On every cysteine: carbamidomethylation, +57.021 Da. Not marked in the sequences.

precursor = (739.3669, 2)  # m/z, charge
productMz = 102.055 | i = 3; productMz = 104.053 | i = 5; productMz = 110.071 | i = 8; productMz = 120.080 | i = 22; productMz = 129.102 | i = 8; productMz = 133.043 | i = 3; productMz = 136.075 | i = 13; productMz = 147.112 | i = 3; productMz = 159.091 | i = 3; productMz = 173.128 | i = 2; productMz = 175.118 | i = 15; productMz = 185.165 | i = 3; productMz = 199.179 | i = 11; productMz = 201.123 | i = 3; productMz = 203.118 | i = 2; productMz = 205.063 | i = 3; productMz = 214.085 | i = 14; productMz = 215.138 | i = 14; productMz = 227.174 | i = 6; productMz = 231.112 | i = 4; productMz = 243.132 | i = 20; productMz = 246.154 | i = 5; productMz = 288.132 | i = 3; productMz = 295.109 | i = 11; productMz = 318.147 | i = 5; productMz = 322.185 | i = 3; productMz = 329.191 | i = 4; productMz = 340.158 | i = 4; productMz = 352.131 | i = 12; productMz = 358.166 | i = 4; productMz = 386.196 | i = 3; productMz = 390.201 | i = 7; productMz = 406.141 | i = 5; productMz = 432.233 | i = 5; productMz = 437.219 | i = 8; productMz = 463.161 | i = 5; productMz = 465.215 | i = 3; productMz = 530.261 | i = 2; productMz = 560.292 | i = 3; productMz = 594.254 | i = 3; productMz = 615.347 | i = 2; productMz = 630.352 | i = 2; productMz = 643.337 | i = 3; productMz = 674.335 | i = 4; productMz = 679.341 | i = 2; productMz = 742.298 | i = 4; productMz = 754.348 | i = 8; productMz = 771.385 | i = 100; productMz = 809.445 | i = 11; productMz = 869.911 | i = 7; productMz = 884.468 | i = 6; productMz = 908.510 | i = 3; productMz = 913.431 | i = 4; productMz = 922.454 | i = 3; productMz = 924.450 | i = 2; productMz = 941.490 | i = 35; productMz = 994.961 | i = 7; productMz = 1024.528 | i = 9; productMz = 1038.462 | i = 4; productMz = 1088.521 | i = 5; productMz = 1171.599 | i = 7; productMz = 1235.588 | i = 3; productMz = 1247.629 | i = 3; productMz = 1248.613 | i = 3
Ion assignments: 102.055 is Imm-E; 104.053 is Imm-M; 120.080 is Imm-F; 159.091 is Imm-W; 175.118 is y1; 205.063 is internal-M(ox)G; 215.138 is a2; 243.132 is b2; 246.154 is y2; 295.109 is internal-FM(ox); 318.147 is internal-M(ox)GL; 340.158 is internal-PNQ; 352.131 is internal-FM(ox)G; 386.196 is y6^2+; 390.201 is b3; 432.233 is y3; 465.215 is internal-FM(ox)GL; 530.261 is b5-CH4SO; 560.292 is y4; 594.254 is b5; 643.337 is b6-CH4SO; 674.335 is y5; 771.385 is y6; 884.468 is y7; 941.490 is y8; 1024.528 is y9-CH4SO; 1088.521 is y9; 1171.599 is y10-CH4SO; 1235.588 is y10
Likeliest peptide: LEFM(ox)GLPNQWAR
Estimated probability: 0.99
PTMs: oxidation on M4; Formula: C67H100N18O18S; Precursor mass error: +0.6 ppm; Bond coverage: 10 of 11; Protein match: Neurexin-3 (NRXN3, Q9Y4C0); Protein's organism: Homo sapiens; Order not shown by the fragments: L1-E2

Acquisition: Source organism: Homo sapiens. Sample details: material: urine; method: MStern blot, Q Exactive, 75 min gradient, DDA. MS/MS fragmentation: HCD.